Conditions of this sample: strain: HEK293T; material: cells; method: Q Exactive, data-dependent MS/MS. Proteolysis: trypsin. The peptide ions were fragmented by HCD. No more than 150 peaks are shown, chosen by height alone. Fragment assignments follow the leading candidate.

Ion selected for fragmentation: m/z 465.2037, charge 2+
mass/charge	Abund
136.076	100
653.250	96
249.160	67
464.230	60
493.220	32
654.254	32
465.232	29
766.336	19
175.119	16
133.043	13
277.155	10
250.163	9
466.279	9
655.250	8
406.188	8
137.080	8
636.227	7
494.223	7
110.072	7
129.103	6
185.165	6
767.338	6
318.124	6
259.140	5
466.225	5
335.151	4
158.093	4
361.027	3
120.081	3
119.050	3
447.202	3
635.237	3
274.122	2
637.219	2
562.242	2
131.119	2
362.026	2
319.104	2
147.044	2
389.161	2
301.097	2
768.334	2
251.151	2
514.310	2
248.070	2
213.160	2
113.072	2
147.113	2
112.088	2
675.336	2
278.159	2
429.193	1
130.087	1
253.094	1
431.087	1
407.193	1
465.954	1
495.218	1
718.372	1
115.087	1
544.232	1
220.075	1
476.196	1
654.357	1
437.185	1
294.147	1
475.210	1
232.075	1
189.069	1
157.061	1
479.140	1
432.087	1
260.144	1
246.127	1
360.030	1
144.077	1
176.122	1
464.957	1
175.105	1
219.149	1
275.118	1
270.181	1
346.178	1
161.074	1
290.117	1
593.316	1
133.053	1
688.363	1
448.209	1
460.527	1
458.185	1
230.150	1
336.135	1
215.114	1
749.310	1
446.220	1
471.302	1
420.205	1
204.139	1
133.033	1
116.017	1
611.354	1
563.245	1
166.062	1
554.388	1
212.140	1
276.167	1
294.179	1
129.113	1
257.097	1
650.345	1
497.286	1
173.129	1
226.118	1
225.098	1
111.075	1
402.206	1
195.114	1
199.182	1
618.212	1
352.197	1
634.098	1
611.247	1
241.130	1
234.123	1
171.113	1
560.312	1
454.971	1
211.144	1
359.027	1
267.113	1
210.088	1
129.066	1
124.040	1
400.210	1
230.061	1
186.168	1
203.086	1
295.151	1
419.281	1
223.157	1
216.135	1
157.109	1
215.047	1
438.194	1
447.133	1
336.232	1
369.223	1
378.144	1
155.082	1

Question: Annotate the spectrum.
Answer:
- 175.119: y1 +R
- 335.151: y2 +C(cam)
- 406.188: y3 +A
- 493.220: y4 +S
- 653.250: y5 +C(cam)
- 766.336: y6 +L
- 277.155: b2 +YL
- 437.185: b3 +C(cam)
- 157.109: y1-H2O
- 158.093: y1-NH3
- 318.124: y2-NH3
- 389.161: y3-NH3
- 475.210: y4-H2O
- 476.196: y4-NH3
- 635.237: y5-H2O
- 636.227: y5-NH3
- 749.310: y6-NH3
- 249.160: a2
- 220.075: internal C(cam)S-CO
- 230.061: internal C(cam)S-H2O
- 232.075: internal AC(cam)
- 246.127: internal LC(cam)-CO
- 248.070: internal C(cam)S
- 274.122: internal LC(cam)
- 479.140: internal C(cam)SAC(cam)
- 112.088: imm. R-NH3
- 129.113: imm. R
- 133.043: imm. C(cam)
- 136.076: imm. Y
- 137.080: imm. Y 13C
- 176.122: y1 13C
- 250.163: a2 13C
- 278.159: b2 13C
- 407.193: y3 13C
- 494.223: y4 13C
- 654.254: y5 13C
- 767.338: y6 13C
- 768.334: y6 13C2

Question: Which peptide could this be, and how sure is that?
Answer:
* YLC(cam)SAC(cam)R | 0.99

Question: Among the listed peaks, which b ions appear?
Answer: b2 and b3.